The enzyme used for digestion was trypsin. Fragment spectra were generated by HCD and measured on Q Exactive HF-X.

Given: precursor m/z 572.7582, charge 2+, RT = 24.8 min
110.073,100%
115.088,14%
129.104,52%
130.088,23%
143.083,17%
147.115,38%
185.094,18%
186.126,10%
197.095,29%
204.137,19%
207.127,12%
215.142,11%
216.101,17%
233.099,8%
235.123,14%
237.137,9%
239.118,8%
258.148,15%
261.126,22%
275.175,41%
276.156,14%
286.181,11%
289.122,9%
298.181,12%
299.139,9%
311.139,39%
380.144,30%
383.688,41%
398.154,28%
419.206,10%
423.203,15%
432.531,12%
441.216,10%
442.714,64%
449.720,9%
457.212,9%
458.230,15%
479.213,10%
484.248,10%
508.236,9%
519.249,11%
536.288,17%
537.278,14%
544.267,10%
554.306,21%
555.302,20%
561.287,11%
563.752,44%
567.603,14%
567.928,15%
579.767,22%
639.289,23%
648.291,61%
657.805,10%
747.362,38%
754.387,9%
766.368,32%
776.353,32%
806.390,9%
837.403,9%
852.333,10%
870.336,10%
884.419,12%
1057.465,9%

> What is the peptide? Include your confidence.
EMHVEEDAGK
Confidence: 99%

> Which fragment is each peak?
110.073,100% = Imm-H
115.088,14% = ?
129.104,52% = y1-18
130.088,23% = y1-17
143.083,17% = ?
147.115,38% = y1
185.094,18% = ?
186.126,10% = y2-18
197.095,29% = ?
204.137,19% = y2
207.127,12% = ?
215.142,11% = ?
216.101,17% = ?
233.099,8% = a2
235.123,14% = ?
237.137,9% = internal HV
239.118,8% = ?
258.148,15% = y3-17
261.126,22% = ?
275.175,41% = y3
276.156,14% = ?
286.181,11% = ?
289.122,9% = ?
298.181,12% = ?
299.139,9% = ?
311.139,39% = ?
380.144,30% = b3-18
383.688,41% = ?
398.154,28% = b3
419.206,10% = ?
423.203,15% = ?
432.531,12% = ?
441.216,10% = ?
442.714,64% = y8^2
449.720,9% = ?
457.212,9% = ?
458.230,15% = ?
479.213,10% = b4-18
484.248,10% = ?
508.236,9% = y9^2
519.249,11% = y5
536.288,17% = ?
537.278,14% = ?
544.267,10% = ?
554.306,21% = ?
555.302,20% = ?
561.287,11% = ?
563.752,44% = prec-18^2
567.603,14% = ?
567.928,15% = ?
579.767,22% = ?
639.289,23% = ?
648.291,61% = y6
657.805,10% = ?
747.362,38% = y7
754.387,9% = ?
766.368,32% = ?
776.353,32% = ?
806.390,9% = ?
837.403,9% = ?
852.333,10% = b7-18
870.336,10% = b7
884.419,12% = y8
1057.465,9% = ?